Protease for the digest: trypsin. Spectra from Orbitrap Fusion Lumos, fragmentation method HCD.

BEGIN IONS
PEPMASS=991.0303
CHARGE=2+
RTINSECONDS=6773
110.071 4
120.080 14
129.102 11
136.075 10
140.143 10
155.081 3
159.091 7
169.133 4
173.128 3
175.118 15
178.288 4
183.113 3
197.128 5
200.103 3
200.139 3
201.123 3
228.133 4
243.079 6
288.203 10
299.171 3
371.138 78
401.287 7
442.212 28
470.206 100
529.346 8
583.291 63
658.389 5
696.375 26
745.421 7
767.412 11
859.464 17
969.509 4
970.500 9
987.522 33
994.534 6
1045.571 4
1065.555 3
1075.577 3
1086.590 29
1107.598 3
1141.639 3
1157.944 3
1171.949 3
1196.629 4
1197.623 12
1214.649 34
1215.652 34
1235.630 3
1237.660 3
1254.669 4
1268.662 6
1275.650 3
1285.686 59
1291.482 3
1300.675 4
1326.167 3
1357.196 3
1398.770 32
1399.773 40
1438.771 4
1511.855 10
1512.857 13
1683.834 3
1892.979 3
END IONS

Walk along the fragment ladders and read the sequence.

The precursor appears at m/z 991.0303 with charge 2+; its neutral mass is 1980.046 Da.

y series, C-terminal residue first, counted from water plus a proton (19.018):
y1 175.118: +156.100 = R
y2 288.203: +113.085 = L/I
y3 401.287: +113.084 = L/I
y4 529.346: +128.059 = Q
y5 658.389: +129.043 = E
y6 745.421: +87.032 = S
y7 859.464: +114.043 = N
y8 987.522: +128.058 = Q
y9 1086.590: +99.068 = V
y10 1214.649: +128.059 = Q
y11 1285.686: +71.037 = A
y12 1398.770: +113.084 = L/I
y13 1511.855: +113.085 = L/I
Taking the last y ion from MH+ leaves 469.20 = an unassigned stretch

b ladder, read from the N-terminal end, beginning with a proton (1.007):
b? 243.079: +242.072 = an unassigned stretch
b? 371.138: +128.059 = Q
b? 470.206: +99.068 = V
b? 583.291: +113.085 = L/I
b? 696.375: +113.084 = L/I
b? 767.412: +71.037 = A
b? 994.534: +227.122 = perhaps A + R, or L/I + N, or Q + V (order unknown)

That gives {242.072}QVLLAQVQNSEQLLR; these steps do not settle the rest. Read L as L or I.

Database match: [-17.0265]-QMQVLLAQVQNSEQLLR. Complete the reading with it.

The gap of 242.072 is [-17.0265]-QM, calculated 242.073.
Calculated mass 1980.046 Da; observed 1980.046 Da.

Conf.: very high, 99%
Ion assignments:
y1: 175.118
internal AQ: 200.103
internal QV-CO: 200.139
internal QV: 228.133
b2: 243.079
y2: 288.203
internal AQV: 299.171
b3: 371.138
y3: 401.287
a4: 442.212
b4: 470.206
y4: 529.346
b5: 583.291
y5: 658.389
b6: 696.375
y6: 745.421
b7: 767.412
y7: 859.464
y8-H2O: 969.509
y8-NH3: 970.500
y8: 987.522
b9: 994.534
y9: 1086.590
y10-H2O: 1196.629
y10-NH3: 1197.623
y10: 1214.649
y10 isotope: 1215.652
y11-NH3: 1268.662
y11: 1285.686
y12: 1398.770
y12 isotope: 1399.773
y13: 1511.855
y13 isotope: 1512.857